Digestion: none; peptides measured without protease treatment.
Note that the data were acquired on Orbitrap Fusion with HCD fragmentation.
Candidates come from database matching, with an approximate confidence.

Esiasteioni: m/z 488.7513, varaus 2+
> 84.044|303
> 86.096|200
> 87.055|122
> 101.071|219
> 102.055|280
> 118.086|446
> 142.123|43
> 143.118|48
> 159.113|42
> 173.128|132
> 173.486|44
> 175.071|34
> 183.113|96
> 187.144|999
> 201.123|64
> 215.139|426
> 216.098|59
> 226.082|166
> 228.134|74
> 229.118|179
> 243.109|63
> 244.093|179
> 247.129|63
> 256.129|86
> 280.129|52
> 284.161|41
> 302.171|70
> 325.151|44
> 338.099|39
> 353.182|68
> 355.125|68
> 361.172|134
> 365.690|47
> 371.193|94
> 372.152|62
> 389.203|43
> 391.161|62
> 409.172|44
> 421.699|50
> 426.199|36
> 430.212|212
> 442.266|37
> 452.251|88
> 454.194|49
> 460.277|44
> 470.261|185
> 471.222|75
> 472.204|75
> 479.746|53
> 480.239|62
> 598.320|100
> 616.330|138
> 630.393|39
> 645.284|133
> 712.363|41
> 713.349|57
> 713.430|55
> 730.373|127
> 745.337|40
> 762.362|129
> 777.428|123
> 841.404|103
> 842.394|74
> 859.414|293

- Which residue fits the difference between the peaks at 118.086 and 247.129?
  Taking the difference yields 129.043, in agreement with glutamate (E), residue mass 129.043.

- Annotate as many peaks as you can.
  m/z 84.044: E-H2O immonium
m/z 86.096: L/I immonium
m/z 87.055: N immonium
m/z 101.071: Q immonium
m/z 102.055: E immonium
m/z 118.086: y1
m/z 173.128: internal LS-CO
m/z 175.071: internal SS
m/z 183.113: internal LS-H2O
m/z 187.144: a2
m/z 201.123: internal LS
m/z 215.139: b2
m/z 216.098: internal NE-CO
m/z 226.082: internal NE-H2O
m/z 228.134: internal VQ
m/z 229.118: y2-H2O
m/z 243.109: internal QN
m/z 244.093: internal NE
m/z 247.129: y2
m/z 284.161: b3-H2O
m/z 302.171: b3
m/z 361.172: y3
m/z 371.193: b4-H2O
m/z 372.152: internal QNE
m/z 389.203: b4
m/z 470.261: b5-H2O
m/z 471.222: y4-H2O
m/z 472.204: y4-NH3
m/z 479.746: precursor-H2O^2+
m/z 480.239: precursor-NH3^2+
m/z 598.320: b6-H2O
m/z 616.330: b6
m/z 712.363: b7-H2O
m/z 713.349: b7-NH3
m/z 730.373: b7
m/z 745.337: y7-NH3
m/z 762.362: y7
m/z 841.404: b8-H2O
m/z 842.394: b8-NH3
m/z 859.414: b8

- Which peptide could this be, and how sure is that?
  TLSSVQNEV
Certainty: firm

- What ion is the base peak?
  Ion: a2. m/z: 187.144. Corresponds to the first 2 residues (TL), charge 1+, minus CO.

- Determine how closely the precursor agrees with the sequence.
  Error in ppm: +0.8 (calculated m/z 488.7509).

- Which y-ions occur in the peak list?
  y1, y2, y3 and y7.

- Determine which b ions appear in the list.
  b2, b3, b4, b6, b7 and b8.